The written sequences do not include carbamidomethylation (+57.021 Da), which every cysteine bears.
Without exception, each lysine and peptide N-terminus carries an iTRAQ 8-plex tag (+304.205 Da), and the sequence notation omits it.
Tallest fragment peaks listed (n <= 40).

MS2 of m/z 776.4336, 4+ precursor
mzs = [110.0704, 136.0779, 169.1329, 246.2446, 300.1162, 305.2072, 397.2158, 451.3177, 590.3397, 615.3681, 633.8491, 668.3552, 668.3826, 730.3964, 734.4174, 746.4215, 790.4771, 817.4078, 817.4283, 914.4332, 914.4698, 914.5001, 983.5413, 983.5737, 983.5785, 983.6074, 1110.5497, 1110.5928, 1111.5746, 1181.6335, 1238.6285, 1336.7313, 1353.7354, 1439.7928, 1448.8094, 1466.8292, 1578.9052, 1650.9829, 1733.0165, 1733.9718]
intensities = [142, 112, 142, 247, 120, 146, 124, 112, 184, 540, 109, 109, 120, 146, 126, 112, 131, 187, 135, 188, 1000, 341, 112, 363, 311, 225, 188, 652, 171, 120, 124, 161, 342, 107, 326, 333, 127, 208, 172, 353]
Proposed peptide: KMDPWSLLATLGAPVPSDLQAQR, near certain
Modified residues: only the fixed ones | Elemental formula: C125[13C]14H228N36[15N]2O39S | Calculated monoisotopic mass: 3101.7157 Da | Matched intensity: 54% | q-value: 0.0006 | Stretches of unproven order: K1-D3, P4-W5, L8-L11, P14-V15, L19-R23
Marked peaks:
| m/z | ion |
|---|---|
| 615.3681 | y5 |
| 633.8491 | b5²⁺ |
| 668.3826 | b6-H2O²⁺ |
| 730.3964 | y6 |
| 817.4078 | y7 |
| 914.4698 | y8 |
| 983.5785 | b3 |
| 1110.5928 | y10 |
| 1181.6335 | y11 |
| 1238.6285 | y12 |
| 1336.7313 | b6-NH3 |
| 1353.7354 | b6 |
| 1448.8094 | b7-H2O |
| 1466.8292 | b7 |
| 1733.9718 | b10-H2O |

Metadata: The sample was obtained from Felis catus. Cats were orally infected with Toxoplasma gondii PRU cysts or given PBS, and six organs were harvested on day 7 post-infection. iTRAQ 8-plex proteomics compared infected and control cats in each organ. Sample conditions: time: 7 days post-infection. Protein cleavage by trypsin. Analysis was carried out on TripleTOF 5600.